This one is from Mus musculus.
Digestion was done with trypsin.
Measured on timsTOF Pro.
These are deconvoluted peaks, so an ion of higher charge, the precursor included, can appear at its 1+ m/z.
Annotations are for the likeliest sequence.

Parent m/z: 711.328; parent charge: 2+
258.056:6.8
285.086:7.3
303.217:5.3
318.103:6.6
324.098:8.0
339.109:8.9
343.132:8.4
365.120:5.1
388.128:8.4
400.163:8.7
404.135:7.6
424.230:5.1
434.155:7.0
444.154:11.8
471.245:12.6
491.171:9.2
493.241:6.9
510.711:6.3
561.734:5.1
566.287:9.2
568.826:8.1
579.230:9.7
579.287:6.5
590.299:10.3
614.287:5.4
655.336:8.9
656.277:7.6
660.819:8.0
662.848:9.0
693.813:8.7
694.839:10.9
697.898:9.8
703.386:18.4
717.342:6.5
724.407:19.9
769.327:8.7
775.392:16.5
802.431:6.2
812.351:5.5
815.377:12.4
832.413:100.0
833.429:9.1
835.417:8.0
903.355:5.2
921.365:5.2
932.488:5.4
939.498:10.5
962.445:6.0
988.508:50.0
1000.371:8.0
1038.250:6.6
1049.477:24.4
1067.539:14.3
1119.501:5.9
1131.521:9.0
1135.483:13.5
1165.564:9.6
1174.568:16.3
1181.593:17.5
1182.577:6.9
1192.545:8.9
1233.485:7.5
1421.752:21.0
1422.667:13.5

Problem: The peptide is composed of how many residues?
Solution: Its length is 12 residues.

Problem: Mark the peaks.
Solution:
ion	m/z
y2	303.217
y6	775.392
y7	832.413
y9	988.508
y10	1174.568
b3	434.155
b4	491.171
y7-NH3	815.377
y10-NH3^2+	579.287

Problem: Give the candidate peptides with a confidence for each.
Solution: {"SC[+57.0215]WGVGELDDKR": "99%"}

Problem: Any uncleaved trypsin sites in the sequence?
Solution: After K11; 1 in total.

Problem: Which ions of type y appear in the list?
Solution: y2, y6, y7, y9 and y10.